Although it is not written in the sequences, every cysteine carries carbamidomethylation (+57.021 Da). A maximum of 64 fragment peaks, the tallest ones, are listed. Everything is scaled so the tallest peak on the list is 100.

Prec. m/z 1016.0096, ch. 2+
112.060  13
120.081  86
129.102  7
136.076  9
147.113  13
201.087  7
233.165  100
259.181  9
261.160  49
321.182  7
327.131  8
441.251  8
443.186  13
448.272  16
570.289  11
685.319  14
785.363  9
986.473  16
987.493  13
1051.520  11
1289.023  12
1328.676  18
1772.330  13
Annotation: 147.113 [y1], 441.251 [y3], 570.289 [y4], 685.319 [y5], 986.473 [y8], 1328.676 [y12], 261.160 [b2], 129.102 [y1-H2O], 233.165 [a2], 201.087 [AE internal], 120.081 [immonium F]
Proposed sequence: FIAEGNAASALSTLDEFFK
Conf.: strong
Formula: C93H139N21O30; Monoisotopic mass: 2029.9997 Da; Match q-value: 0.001; Protein: Lipoprotein (TPE_1569, S6A8M0); Residues: 414-432; Neutral mass: 2030.005 Da; Order not fixed by the main ion series: F1-I2, A3-A7, A8-L11, S12-L14

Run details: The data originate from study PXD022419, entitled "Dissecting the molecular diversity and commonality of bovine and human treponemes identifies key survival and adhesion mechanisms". Sample details: organism: Treponema pedis; material: cell pellet. The digestion used trypsin. The experiment used Q Exactive as its mass spectrometer.